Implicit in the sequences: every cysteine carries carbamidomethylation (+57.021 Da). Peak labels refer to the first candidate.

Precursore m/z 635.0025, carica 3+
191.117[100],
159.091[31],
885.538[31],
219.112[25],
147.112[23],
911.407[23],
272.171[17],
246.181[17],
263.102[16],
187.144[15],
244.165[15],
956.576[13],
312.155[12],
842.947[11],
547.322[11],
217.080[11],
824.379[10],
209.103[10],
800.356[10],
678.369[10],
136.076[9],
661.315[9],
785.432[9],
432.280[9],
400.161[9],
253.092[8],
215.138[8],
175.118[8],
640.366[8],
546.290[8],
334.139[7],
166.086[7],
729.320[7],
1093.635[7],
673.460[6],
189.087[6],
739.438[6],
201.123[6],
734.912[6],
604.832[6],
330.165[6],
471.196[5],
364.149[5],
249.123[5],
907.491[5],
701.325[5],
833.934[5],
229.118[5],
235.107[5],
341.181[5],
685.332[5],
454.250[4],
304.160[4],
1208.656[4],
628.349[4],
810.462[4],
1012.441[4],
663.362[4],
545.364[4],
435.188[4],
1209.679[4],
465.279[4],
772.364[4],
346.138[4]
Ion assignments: 147.112 y1 +K, 246.181 y2 +V, 432.280 y4 +SV, 545.364 y5 +L, 673.460 y6 +K, 885.538 y8 +PD, 956.576 y9 +A, 1093.635 y10 +H, 547.322 y10 2+, 1208.656 y11 +D, 604.832 y11 2+, 678.369 y12 2+ +F, 734.912 y13 2+ +L, 785.432 y14 2+ +T, 842.947 y15 2+ +D, 219.112 b2 +AF, 334.139 b3 +D, 435.188 b4 +T, 833.934 y15-H2O 2+, 191.117 a2, 187.144 internal-TL-CO, 189.087 internal-DT-CO, 201.123 internal-LS, 209.103 internal-HA, 215.138 internal-TL, 217.080 internal-DT, 235.107 internal-FD-CO, 253.092 internal-DH, 263.102 internal-FD, 312.155 internal-DTL-H2O, 330.165 internal-DTL, 341.181 internal-PDK, 346.138 internal-FDT-H2O, 364.149 internal-FDT, 400.161 internal-FDH, 471.196 internal-FDHA, 640.366 internal-PDKLSV
Leading candidate: AFDTLFDHAPDKLSVVK (prob. 99%)
Modifications: none
Formula: C88H135N21O26
Theoretical neutral mass: 1901.9887 Da
Mass error: -1.6 ppm
Matched intensity: 67%
Order not shown by the fragments: A1-F2, P10-D11, S14-V15

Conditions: Sample from Homo sapiens. Conditions of this sample: clinical group: rheumatoid arthritis; material: CD8+ T cells; treatment: tocilizumab; time: 4 months; method: LC-MS/MS Q Exactive. Acquired with HCD fragmentation.